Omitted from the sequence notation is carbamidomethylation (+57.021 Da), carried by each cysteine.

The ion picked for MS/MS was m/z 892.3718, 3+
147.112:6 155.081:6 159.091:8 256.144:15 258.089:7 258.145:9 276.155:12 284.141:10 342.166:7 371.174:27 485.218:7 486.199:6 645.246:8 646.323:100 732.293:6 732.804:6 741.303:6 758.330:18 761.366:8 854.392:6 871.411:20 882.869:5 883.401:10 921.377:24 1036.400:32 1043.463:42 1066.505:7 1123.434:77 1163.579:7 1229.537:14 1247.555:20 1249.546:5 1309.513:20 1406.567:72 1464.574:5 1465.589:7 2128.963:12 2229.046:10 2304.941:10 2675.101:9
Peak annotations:
147.112	y(1)
276.155	y(2)
646.323	y(5)
921.377	y(7)
1036.400	y(8)
1123.434	y(9)
1309.513	y(10)
1406.567	y(11)
732.293	y(12) 2+
2304.941	y(19)
258.089	b(2)
371.174	b(3)
485.218	b(4)
645.246	b(5)
758.330	b(6)
871.411	b(7)
258.145	y(2)-H2O
741.303	b(6)-NH3
854.392	b(7)-NH3
2675.101	precursor
155.081	int(GP)
256.144	int(PW-CO)
284.141	int(PW)
486.199	int(PWSD)
159.091	Imm-W
Proposed sequence: CPINCLLGDFGPWSDCDPCIEK, carrying a sodium ion in place of a proton (+21.982 Da) at an undetermined site (0.90)
Species: Homo sapiens

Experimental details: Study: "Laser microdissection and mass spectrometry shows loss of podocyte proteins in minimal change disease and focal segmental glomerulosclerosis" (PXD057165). The sample is from Homo sapiens. Experimental condition: material: kidney glomeruli (laser-microdissected, FFPE biopsy); clinical group: membranous nephropathy. Protein cleavage by trypsin. The spectra were recorded on Q Exactive.